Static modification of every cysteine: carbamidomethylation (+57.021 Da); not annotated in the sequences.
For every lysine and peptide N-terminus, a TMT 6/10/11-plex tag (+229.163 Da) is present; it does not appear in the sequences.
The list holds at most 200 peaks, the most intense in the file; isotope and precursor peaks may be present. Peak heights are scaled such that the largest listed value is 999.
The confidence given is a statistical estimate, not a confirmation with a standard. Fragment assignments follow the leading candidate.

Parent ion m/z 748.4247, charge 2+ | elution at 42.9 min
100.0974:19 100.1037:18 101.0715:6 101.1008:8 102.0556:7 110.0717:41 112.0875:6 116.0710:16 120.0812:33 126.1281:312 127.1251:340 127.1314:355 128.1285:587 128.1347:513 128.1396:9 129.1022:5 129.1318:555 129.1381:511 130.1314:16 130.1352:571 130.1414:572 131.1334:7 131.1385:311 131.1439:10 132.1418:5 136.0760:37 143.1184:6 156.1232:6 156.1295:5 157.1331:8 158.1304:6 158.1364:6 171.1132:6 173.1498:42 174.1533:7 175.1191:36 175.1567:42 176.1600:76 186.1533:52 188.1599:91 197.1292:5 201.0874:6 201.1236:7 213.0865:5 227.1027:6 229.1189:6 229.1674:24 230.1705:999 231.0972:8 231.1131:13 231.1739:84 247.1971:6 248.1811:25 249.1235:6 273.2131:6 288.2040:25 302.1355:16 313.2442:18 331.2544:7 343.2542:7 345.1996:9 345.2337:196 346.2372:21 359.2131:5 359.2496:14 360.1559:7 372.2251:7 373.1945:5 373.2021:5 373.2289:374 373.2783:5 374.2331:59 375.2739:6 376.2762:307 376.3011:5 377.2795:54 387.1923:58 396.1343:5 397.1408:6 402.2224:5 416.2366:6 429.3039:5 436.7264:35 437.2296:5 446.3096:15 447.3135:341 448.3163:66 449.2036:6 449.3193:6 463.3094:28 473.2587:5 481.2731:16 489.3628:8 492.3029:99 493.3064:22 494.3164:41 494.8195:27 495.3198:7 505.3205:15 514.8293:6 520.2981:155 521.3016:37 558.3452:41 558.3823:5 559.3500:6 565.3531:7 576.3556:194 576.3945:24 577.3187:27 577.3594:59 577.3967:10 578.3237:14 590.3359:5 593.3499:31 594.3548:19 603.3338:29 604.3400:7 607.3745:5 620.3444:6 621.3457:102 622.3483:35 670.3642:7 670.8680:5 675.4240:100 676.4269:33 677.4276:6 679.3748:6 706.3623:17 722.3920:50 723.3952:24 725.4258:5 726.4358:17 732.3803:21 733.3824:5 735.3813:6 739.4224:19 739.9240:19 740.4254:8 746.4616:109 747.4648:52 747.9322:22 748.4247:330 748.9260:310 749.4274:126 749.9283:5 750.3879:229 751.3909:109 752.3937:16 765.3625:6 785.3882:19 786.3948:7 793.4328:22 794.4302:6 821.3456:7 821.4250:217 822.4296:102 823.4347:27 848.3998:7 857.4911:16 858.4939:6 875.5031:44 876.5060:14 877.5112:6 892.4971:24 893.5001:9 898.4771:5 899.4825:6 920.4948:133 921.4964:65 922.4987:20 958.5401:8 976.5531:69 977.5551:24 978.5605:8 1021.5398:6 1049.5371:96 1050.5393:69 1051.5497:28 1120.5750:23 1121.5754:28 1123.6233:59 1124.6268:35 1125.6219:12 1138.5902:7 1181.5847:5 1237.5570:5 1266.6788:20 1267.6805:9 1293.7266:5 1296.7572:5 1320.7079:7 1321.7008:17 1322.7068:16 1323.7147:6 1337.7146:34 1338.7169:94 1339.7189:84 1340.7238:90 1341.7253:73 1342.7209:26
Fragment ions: 102.0556 = imm. E, 120.0812 = imm. F, 126.1281 = reporter ion, 127.1251 = reporter ion, 127.1314 = reporter ion, 128.1285 = reporter ion, 128.1347 = reporter ion, 128.1396 = reporter ion, 129.1318 = reporter ion, 129.1381 = reporter ion, 130.1314 = reporter ion, 130.1352 = reporter ion, 130.1414 = reporter ion, 131.1334 = reporter ion, 131.1385 = reporter ion, 131.1439 = reporter ion, 132.1418 = reporter ion iso1, 143.1184 = internal AV-CO, 171.1132 = internal AV, 201.0874 = internal EA, 201.1236 = internal VE-CO, 213.0865 = internal TE-H2O, 229.1189 = internal VE, 230.1705 = cleaved tag, 231.0972 = internal TE, 231.1131 = internal FT-H2O, 231.1739 = cleaved tag iso1, 249.1235 = internal FT, 302.1355 = internal TEA, 345.2337 = a1+, 346.2372 = a1+ iso1, 359.2496 = y1-NH3+, 373.2289 = b1+, 374.2331 = b1+ iso1, 376.2762 = y1+, 377.2795 = y1+ iso1, 429.3039 = y2-H2O+, 447.3135 = y2+, 448.3163 = y2+ iso1, 449.2036 = internal FTEA, 449.3193 = y2+ iso2, 492.3029 = a2+, 493.3064 = a2+ iso1, 520.2981 = b2+, 521.3016 = b2+ iso1, 558.3452 = y3-H2O+, 559.3500 = y3-H2O+ iso1, 576.3556 = y3+, 577.3594 = y3+ iso1, 593.3499 = a3+, 594.3548 = a3+ iso1, 603.3338 = b3-H2O+, 604.3400 = b3-H2O+ iso1, 621.3457 = b3+, 622.3483 = b3+ iso1, 675.4240 = y4+, 676.4269 = y4+ iso1, 677.4276 = y4+ iso2, 722.3920 = a4+, 723.3952 = a4+ iso1, 732.3803 = b4-H2O+, 733.3824 = b4-H2O+ iso1, 739.4224 = prec-H2O++, 739.9240 = prec-H2O++ iso1, 740.4254 = prec-H2O++ iso2, 746.4616 = y5+, 747.4648 = y5+ iso1, 748.4247 = prec++, 748.9260 = prec++ iso1, 749.4274 = prec++ iso2, 749.9283 = prec++ iso3, 750.3879 = b4+, 751.3909 = b4+ iso1, 752.3937 = b4+ iso2, 793.4328 = a5+, 794.4302 = a5+ iso1, 821.4250 = b5+, 822.4296 = b5+ iso1, 823.4347 = b5+ iso2, 857.4911 = y6-H2O+, 858.4939 = y6-H2O+ iso1, 875.5031 = y6+, 876.5060 = y6+ iso1, 877.5112 = y6+ iso2, 892.4971 = a6+, 893.5001 = a6+ iso1, 920.4948 = b6+, 921.4964 = b6+ iso1, 922.4987 = b6+ iso2, 958.5401 = y7-H2O+, 976.5531 = y7+, 977.5551 = y7+ iso1, 978.5605 = y7+ iso2, 1021.5398 = a7+, 1049.5371 = b7+, 1050.5393 = b7+ iso1, 1051.5497 = b7+ iso2, 1120.5750 = b8+, 1121.5754 = b8+ iso1, 1123.6233 = y8+, 1124.6268 = y8+ iso1, 1125.6219 = y8+ iso2
Peptide matches:
1) E[+14.0157]FTEAVEAK, high
Elemental formula: C62[13C]8H112N12[15N]2O21
Calculated monoisotopic mass: 1494.8336 Da
Share of listed intensity explained: 86%
Bond coverage: 8 of 8
Measured neutral mass: 1494.835 Da
Order not shown by the fragments: none

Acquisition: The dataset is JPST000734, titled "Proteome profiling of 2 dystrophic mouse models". Organism of origin: Mus musculus. The sample: strain: C57BL/6 background; material: tibialis anterior muscle; health: mixed: healthy and Duchenne muscular dystrophy models; time: 16 weeks of age; multiplexed genotypes: wild type, mdx, mdx52 (3 mice each); fraction: IEF fraction 54. The digestion used trypsin. Spectra were acquired by HCD fragmentation; the instrument was Q Exactive.